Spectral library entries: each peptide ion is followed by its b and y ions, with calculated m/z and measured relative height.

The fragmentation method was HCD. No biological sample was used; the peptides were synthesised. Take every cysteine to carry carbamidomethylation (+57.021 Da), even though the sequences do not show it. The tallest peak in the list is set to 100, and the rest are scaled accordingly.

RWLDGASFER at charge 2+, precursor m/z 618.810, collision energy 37
175.119	89	y(1)
304.162	6	y(2)
343.188	4	b(2)
451.230	3	y(3)
456.272	6	b(3)
538.262	3	y(4)
571.299	71	b(4)
609.299	4	y(5)
628.320	9	b(5)
666.321	100	y(6)
699.357	15	b(6)
781.348	22	y(7)
786.389	30	b(7)
894.432	34	y(8)
933.458	14	b(8)
1062.500	19	b(9)
1080.511	36	y(9)

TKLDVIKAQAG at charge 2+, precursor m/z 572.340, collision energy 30
147.076	6	y(2)
230.150	100	b(2)
275.135	6	y(3)
343.234	37	b(3)
346.172	4	y(4)
458.261	22	b(4)
474.267	37	y(5)
499.306	12	b(9) 2+
521.816	29	y(10) 2+
534.824	12	b(10) 2+
557.329	22	b(5)
587.351	33	y(6)
670.413	22	b(6)
686.420	22	y(7)
798.508	4	b(7)
801.446	55	y(8)
869.545	6	b(8)
914.531	84	y(9)
997.604	4	b(9)

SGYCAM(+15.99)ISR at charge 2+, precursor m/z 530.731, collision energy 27
145.061	8	b(2)
175.119	8	y(1)
262.151	23	y(2)
308.124	23	b(3)
375.235	17	y(3)
377.173	29	y(6) 2+
458.704	60	y(7) 2+
468.155	8	b(4)
487.215	8	y(8) 2+
522.270	27	y(4)
539.192	4	b(5)
593.308	82	y(5)
686.227	3	b(6)
753.338	100	y(6)
799.311	2	b(7)
916.402	11	y(7)
973.423	3	y(8)

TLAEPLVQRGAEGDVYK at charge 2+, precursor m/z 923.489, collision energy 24
147.113	17	y(1)
215.139	33	b(2)
286.176	33	b(3)
310.176	67	y(2)
409.245	33	y(3)
415.219	17	b(4)
581.293	33	y(5)
716.383	100	y(13) 2+
780.904	17	y(14) 2+
816.423	33	y(15) 2+
1265.685	17	b(12)
1431.759	50	y(13)
1437.733	33	b(14)
1536.802	33	b(15)

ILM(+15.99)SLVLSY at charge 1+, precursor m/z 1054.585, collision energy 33
182.081	2	y(1)
227.175	27	b(2)
269.113	7	y(2)
374.211	57	b(3)
382.197	4	y(3)
461.243	100	b(4)
481.266	1	y(4)
574.327	57	b(5)
673.395	41	b(6)
786.479	4	b(7)

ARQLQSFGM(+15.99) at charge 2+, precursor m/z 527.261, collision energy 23
166.053	45	y(1)
223.075	100	y(2)
228.146	6	b(2)
342.693	1	b(6) 2+
356.204	4	b(3)
370.143	28	y(3)
416.227	1	b(7) 2+
444.738	5	b(8) 2+
457.175	49	y(4)
469.288	25	b(4)
585.234	13	y(5)
597.347	70	b(5)
684.379	26	b(6)
698.318	2	y(6)
826.376	3	y(7)
831.447	63	b(7)
888.469	31	b(8)

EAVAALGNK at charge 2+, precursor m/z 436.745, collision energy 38
147.113	30	y(1)
201.087	51	b(2)
261.156	45	y(2)
300.155	6	b(3)
318.177	100	y(3)
431.261	69	y(4)
502.298	55	y(5)
573.336	66	y(6)
672.404	11	y(7)
743.441	2	y(8)

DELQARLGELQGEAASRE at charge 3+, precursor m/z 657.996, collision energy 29
148.060	7	y(1)
245.077	57	b(2)
304.162	3	y(2)
357.182	2	b(6) 2+
358.161	16	b(3)
391.194	14	y(3)
424.199	5	y(8) 2+
442.235	2	b(8) 2+
462.231	25	y(4)
480.741	3	y(9) 2+
486.219	4	b(4)
506.757	11	b(9) 2+
533.268	44	y(5)
557.257	3	b(5)
563.299	5	b(10) 2+
627.328	3	b(11) 2+
630.315	2	y(12) 2+
655.839	5	b(12) 2+
662.310	17	y(6)
708.365	12	y(13) 2+
713.358	9	b(6)
719.332	100	y(7)
743.884	39	y(14) 2+
791.397	2	b(15) 2+
807.913	43	y(15) 2+
826.442	6	b(7)
847.390	26	y(8)
864.455	31	y(16) 2+
883.463	6	b(8)
912.964	4	b(17) 2+
960.474	4	y(9)
1012.506	34	b(9)
1089.517	1	y(10)
1125.590	17	b(10)
1253.648	2	b(11)

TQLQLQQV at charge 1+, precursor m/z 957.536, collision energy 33
230.114	100	b(2)
246.145	15	y(2)
343.198	46	b(3)
471.256	32	b(4)
584.340	21	b(5)
712.399	5	b(6)

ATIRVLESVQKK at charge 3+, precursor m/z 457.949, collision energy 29
147.113	12	y(1)
173.092	18	b(2)
221.642	3	b(4) 2+
271.176	6	b(5) 2+
275.208	9	y(2)
295.187	17	y(5) 2+
327.719	3	b(6) 2+
392.240	3	b(7) 2+
403.266	11	y(3)
442.277	9	b(4)
502.335	9	y(4)
541.346	26	b(5)
543.835	13	y(9) 2+
589.367	38	y(5)
600.377	100	y(10) 2+
650.901	80	y(11) 2+
654.430	20	b(6)
718.409	27	y(6)
783.472	17	b(7)
831.493	3	y(7)
870.504	8	b(8)
930.562	3	y(8)
969.573	3	b(9)

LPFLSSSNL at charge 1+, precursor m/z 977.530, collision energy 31
211.144	31	b(2)
358.213	100	b(3)
471.297	31	b(4)
558.329	19	b(5)
620.325	10	y(6)
732.393	8	b(7)
846.436	15	b(8)
864.446	23	y(8)

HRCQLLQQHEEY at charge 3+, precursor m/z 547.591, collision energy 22
182.081	42	y(1)
291.632	13	b(4) 2+
311.124	13	y(2)
348.174	48	b(5) 2+
404.716	61	b(6) 2+
417.175	6	y(6) 2+
440.166	6	y(3)
468.745	26	b(7) 2+
473.717	3	y(7) 2+
532.775	19	b(8) 2+
577.225	10	y(4)
582.257	6	b(4)
601.304	48	b(9) 2+
665.825	100	b(10) 2+
674.304	3	y(10) 2+
695.341	6	b(5)
705.284	10	y(5)
730.347	84	b(11) 2+
752.354	10	y(11) 2+
808.425	6	b(6)
833.342	23	y(6)
946.427	19	y(7)
1064.542	3	b(8)

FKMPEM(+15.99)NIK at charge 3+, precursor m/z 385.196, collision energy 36
147.113	100	y(1)
260.197	41	y(2)
276.171	78	b(2)
374.189	15	y(6) 2+
374.240	34	y(3)
407.211	56	b(3)
504.264	5	b(4)
521.275	24	y(4)
633.307	4	b(5)
650.318	14	y(5)
747.371	35	y(6)
878.411	4	y(7)

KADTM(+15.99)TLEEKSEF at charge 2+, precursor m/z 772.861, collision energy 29
166.086	26	y(1)
200.139	25	b(2)
315.166	42	b(3)
382.161	16	y(3)
416.214	9	b(4)
510.256	63	y(4)
563.249	12	b(5)
582.284	25	b(10) 2+
625.800	100	b(11) 2+
639.298	49	y(5)
664.297	16	b(6)
768.341	39	y(6)
777.381	60	b(7)
881.425	14	y(7)
906.424	70	b(8)
982.473	21	y(8)
1035.466	95	b(9)
1129.508	9	y(9)
1163.561	39	b(10)
1230.556	12	y(10)
1416.620	9	y(12)